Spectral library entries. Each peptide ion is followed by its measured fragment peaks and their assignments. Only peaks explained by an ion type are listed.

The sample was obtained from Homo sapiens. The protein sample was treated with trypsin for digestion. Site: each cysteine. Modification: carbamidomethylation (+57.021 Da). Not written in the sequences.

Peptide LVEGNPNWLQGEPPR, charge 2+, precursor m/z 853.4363
    175.119  16 y(1)
    185.165  26 a(2)
    213.161  21 b(2)
    369.224  42 y(3)
    555.289  15 y(5)
    597.304  17 y(10)^2
    683.349  18 y(6)
    796.429  23 y(7)
    844.421  11 p-18^2
    982.516  20 y(8)
    1096.557  11 y(9)
    1133.592  10 b(10)-18
    1193.607  100 y(10)
    1364.655  18 y(12)
    1493.696  19 y(13)
How sure: 0.99

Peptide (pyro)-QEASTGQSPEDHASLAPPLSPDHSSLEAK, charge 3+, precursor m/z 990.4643
    147.113  2 y(1)
    218.151  5 y(2)
    312.119  5 b(3)
    395.228  3 PPLS internal
    399.150  3 b(4)
    482.186  4 b(5)-18
    539.213  3 b(6)-18
    607.310  2 PPLSPD internal
    637.260  3 PEDHAS internal
    771.398  5 y(7)
    983.480  18 y(9)
    1070.510  15 y(10)
    1099.547  3 y(21)^2
    1183.586  3 y(11)
    1250.511  3 b(12)
    1280.645  28 y(12)
    1321.505  3 b(13)
    1359.687  7 y(13)-18
    1377.700  100 y(13)
    1390.539  3 b(14)-18
    1408.555  6 b(14)
    1503.638  4 b(15)-18
    1521.652  5 b(15)
    1592.681  31 b(16)
    2285.102  4 y(22)
    2470.191  6 y(24)
How sure: 0.99

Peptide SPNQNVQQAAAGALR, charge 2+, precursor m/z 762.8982
    157.097  27 a(2)
    175.119  49 y(1)
    185.092  26 b(2)
    299.136  16 b(3)
    416.264  17 y(4)
    541.234  18 b(5)
    558.338  22 y(6)
    629.375  27 y(7)
    719.374  17 y(14)^2
    754.386  25 p-17^2
    757.433  43 y(8)
    885.487  100 y(9)
    984.561  47 y(10)
    1098.600  43 y(11)
    1226.655  65 y(12)
    1340.689  16 y(13)
How sure: 0.99